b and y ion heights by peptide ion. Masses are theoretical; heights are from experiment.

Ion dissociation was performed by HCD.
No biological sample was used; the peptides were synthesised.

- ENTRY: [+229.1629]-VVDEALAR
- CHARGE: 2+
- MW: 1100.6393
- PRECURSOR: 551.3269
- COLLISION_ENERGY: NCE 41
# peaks
175.119 / 100 "y(1)"
246.156 / 9 "y(2)"
280.164 / 1 "y(5)++"
329.239 / 36 "b(1)"
359.240 / 5 "y(3)"
428.307 / 14 "b(2)"
430.277 / 35 "y(4)"
543.334 / 59 "b(3)"
559.320 / 74 "y(5)"
672.377 / 72 "b(4)"
674.347 / 11 "y(6)"
743.414 / 78 "b(5)"
773.415 / 23 "y(7)"
856.498 / 16 "b(6)"
$$$$

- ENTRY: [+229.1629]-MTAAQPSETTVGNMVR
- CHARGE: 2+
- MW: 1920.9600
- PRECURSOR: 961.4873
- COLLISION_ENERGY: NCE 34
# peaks
175.119 / 24 "y(1)"
274.187 / 4 "y(2)"
361.211 / 40 "b(1)"
405.228 / 2 "y(3)"
462.258 / 38 "b(2)"
533.295 / 46 "b(3)"
576.292 / 9 "y(5)"
604.333 / 59 "b(4)"
675.361 / 4 "y(6)"
732.391 / 99 "b(5)"
776.408 / 5 "y(7)"
829.444 / 3 "b(6)"
877.456 / 18 "y(8)"
916.476 / 3 "b(7)"
1006.499 / 5 "y(9)"
1045.519 / 7 "b(8)"
1093.531 / 6 "y(10)"
1146.566 / 6 "b(9)"
1190.583 / 100 "y(11)"
1247.614 / 4 "b(10)"
1318.642 / 17 "y(12)"
1389.679 / 22 "y(13)"
1460.716 / 17 "y(14)"
1561.764 / 22 "y(15)"
1747.856 / 3 "b(15)"
$$$$

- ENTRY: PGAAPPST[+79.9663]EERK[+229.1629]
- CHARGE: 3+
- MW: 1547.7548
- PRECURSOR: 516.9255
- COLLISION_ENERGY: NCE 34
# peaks
155.081 / 47 "b(2)"
226.119 / 97 "b(3)"
297.156 / 58 "b(4)"
331.213 / 16 "y(3)++"
376.276 / 17 "y(1)"
394.208 / 7 "b(5)"
395.735 / 11 "y(4)++"
532.377 / 3 "y(2)"
626.810 / 100 "y(8)++"
697.848 / 12 "y(10)++"
726.358 / 36 "y(11)++"
$$$$

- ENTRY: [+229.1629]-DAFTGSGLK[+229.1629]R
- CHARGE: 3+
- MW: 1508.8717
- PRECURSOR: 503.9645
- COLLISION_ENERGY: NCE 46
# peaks
175.119 / 65 "y(1)"
266.692 / 2 "y(2)++"
345.197 / 66 "b(1)"
351.745 / 3 "y(4)++"
395.261 / 3 "y(5)++"
416.234 / 100 "b(2)"
423.772 / 5 "y(6)++"
474.295 / 6 "y(7)++"
532.377 / 2 "y(2)"
547.830 / 5 "y(8)++"
563.303 / 55 "b(3)"
583.348 / 15 "y(9)++"
645.461 / 1 "y(3)"
664.350 / 12 "b(4)"
702.482 / 3 "y(4)"
721.372 / 17 "b(5)"
789.514 / 3 "y(5)"
808.404 / 10 "b(6)"
846.536 / 11 "y(6)"
865.425 / 17 "b(7)"
947.584 / 10 "y(7)"
978.509 / 4 "b(8)"
1094.652 / 3 "y(8)"
$$$$